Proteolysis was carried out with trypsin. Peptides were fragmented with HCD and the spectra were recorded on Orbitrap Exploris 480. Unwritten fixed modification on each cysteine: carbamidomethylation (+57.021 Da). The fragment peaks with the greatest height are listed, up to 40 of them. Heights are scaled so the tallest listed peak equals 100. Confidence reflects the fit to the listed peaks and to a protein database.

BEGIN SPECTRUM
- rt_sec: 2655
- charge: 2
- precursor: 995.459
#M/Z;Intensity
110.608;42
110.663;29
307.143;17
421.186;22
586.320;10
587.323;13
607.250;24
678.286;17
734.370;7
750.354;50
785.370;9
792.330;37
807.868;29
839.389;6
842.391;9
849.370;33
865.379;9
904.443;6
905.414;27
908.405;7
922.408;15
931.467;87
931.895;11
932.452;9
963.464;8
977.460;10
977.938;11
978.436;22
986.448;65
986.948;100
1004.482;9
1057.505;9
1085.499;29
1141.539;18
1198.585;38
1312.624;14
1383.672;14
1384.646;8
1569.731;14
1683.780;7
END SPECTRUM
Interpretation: FIDDSRDHVINAGENCK
Assignment confidence: 0.99
Competing matches: nothing close
PTMs: only the fixed ones
Elemental formula: C82H128N26O30S
Matched intensity: 61%
Cleavages seen: 12 of 16
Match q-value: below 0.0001
Order not fixed by the main ion series: F1-I2, S5-D7, G13-E14
Labelled peaks:
mz,ion
986.948,p-NH3^2+
750.354,y13^2+
1198.585,b10
792.330,y7
849.370,b7
807.868,y14^2+
1085.499,b9
905.414,y8
607.250,y5
421.186,y3
1141.539,y10
678.286,y6
307.143,y2
922.408,b16^2+
1312.624,b11
1383.672,b12
1569.731,b14
1057.505,a9
785.370,b14^2+
1004.482,y9
865.379,y15^2+
842.391,b15^2+
1683.780,b15